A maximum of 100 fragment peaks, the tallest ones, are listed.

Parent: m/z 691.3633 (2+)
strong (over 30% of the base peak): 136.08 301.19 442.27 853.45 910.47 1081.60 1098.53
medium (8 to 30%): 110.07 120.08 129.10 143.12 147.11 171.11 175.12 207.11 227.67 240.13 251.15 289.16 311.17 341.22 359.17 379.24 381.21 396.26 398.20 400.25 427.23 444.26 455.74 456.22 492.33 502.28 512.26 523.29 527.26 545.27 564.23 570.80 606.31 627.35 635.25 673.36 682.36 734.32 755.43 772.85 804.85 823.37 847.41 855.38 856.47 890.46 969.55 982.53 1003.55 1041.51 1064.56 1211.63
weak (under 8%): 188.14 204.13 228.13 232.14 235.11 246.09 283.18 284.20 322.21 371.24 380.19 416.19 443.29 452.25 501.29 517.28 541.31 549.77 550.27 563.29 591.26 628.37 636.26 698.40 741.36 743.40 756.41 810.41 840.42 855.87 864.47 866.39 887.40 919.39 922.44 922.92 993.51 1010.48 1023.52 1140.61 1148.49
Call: GLLGMGPEGQPLGR (0.99)
Modifications: none | Calculated mass: 1380.7184 Da | Matched intensity: 35% | Backbone bonds with an ion: 10 of 13 | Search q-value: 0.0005 | From protein: Major vault protein (MVP, Q14764) | Observed mass: 1380.712 Da | Termini: one end was not made by the enzyme
Peak labels: {"y1 +R": 175.12, "y2 +G": 232.14, "y4 +PL": 442.27, "y6 +GQ": 627.35, "y7 +E": 756.41, "y8 +P": 853.45, "y8++": 427.23, "y9 +G": 910.47, "y9++": 455.74, "y10 +M": 1041.51, "y11 +G": 1098.53, "y11++": 549.77, "y12 +L": 1211.63, "y12++": 606.31, "b2 +GL": 171.11, "b3 +L": 284.20, "b4 +G": 341.22, "y10-H2O": 1023.52, "b10-H2O": 922.44, "a2": 143.12, "p-H2O++": 682.36, "internal GMG": 246.09, "internal LGMG": 359.17, "y11++ 13C": 550.27}

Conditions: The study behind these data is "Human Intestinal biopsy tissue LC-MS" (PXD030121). Species: Homo sapiens. Recorded for this sample: material: colon biopsy tissue; clinical group: severe ulcerative colitis; treatment: none (no infliximab history). For digestion, trypsin was used. Acquisition: HCD on Orbitrap Exploris 480.